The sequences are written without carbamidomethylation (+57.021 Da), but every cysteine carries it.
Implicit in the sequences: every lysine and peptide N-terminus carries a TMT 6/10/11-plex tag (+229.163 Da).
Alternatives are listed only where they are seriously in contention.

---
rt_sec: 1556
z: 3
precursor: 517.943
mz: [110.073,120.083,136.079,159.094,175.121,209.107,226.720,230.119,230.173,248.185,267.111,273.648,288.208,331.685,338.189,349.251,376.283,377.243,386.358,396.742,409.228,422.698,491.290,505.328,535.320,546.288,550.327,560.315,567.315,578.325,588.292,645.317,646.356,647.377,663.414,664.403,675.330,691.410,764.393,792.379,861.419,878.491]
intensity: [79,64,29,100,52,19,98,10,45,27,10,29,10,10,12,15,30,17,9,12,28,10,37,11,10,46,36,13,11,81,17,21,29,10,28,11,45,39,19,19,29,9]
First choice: FNSLWEHAYR
Conf.: 99%
Molecular formula: C70[13C]4H103N18[15N]O18; Intensity explained: 71%; Stretches of unproven order: none
Identified fragments:
H immonium: 110.073
F immonium: 120.083
Y immonium: 136.079
W immonium: 159.094
y1: 175.121
int(HA): 209.107
cleaved tag: 230.173
int(EH): 267.111
y4^2+: 273.648
y2: 338.189
a1: 349.251
b1: 377.243
y3: 409.228
y6-17^2+: 422.698
b2: 491.290
y4: 546.288
a3: 550.327
b3-18: 560.315
b3: 578.325
y9^2+: 588.292
a4: 663.414
y5: 675.330
b4: 691.410
y6: 861.419

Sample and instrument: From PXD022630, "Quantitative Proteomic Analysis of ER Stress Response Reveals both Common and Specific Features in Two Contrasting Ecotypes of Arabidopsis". This one is from Arabidopsis thaliana. Sample conditions: material: whole seedlings. The digesting enzyme was trypsin. Spectra were acquired by HCD fragmentation; the instrument was Q Exactive.